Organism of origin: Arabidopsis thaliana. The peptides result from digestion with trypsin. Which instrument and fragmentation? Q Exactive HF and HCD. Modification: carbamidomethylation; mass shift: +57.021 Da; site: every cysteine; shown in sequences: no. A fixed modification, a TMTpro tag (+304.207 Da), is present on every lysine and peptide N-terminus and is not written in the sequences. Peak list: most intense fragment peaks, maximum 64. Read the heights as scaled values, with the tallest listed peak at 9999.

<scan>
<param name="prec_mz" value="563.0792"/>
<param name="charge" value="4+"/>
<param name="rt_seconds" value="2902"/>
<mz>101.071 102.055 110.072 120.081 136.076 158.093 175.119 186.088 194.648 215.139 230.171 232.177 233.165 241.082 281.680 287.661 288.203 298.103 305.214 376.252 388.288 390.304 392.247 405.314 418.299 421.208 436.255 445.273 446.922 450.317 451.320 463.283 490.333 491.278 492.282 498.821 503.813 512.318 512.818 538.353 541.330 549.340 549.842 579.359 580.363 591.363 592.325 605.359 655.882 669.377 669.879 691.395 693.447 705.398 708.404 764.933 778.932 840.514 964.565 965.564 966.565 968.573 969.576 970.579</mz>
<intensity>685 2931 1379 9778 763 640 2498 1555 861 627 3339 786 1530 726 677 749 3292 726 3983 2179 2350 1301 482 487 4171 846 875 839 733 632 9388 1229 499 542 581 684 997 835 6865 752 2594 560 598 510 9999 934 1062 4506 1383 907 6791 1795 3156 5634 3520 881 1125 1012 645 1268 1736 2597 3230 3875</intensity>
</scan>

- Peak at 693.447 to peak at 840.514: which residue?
  Difference 147.067, in line with phenylalanine (F) (residue mass 147.068).

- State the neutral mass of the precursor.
  First m/z − 1.00728, then × 4: 2248.288 Da.

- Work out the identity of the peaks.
  y1	451.320
y2	580.363
y3	693.447
y4	840.514
b1	376.252
b2	463.283
b3	592.325
b4++	512.818
b5++	541.330
b6++	605.359
b7++	669.879
b8++	705.398
b9++	778.932
y2-H2O++	281.680
b2-H2O	445.273
b4-H2O++	503.813
int GQ-CO	158.093
int GQ	186.088
int KG	490.333
immonium Q	101.071
immonium E	102.055
immonium F	120.081
cleaved tag	305.214

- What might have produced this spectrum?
  ASEKGQEAFIEK (prob. 0.99)

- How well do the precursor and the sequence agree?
  Theoretical m/z = 563.0794, thus error = -0.4 ppm.

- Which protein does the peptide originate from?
  Probable transcriptional regulatory protein At2g25830 (At2g25830, O82314), residues 154 to 165; the same sequence is also encoded elsewhere (other genes: 2).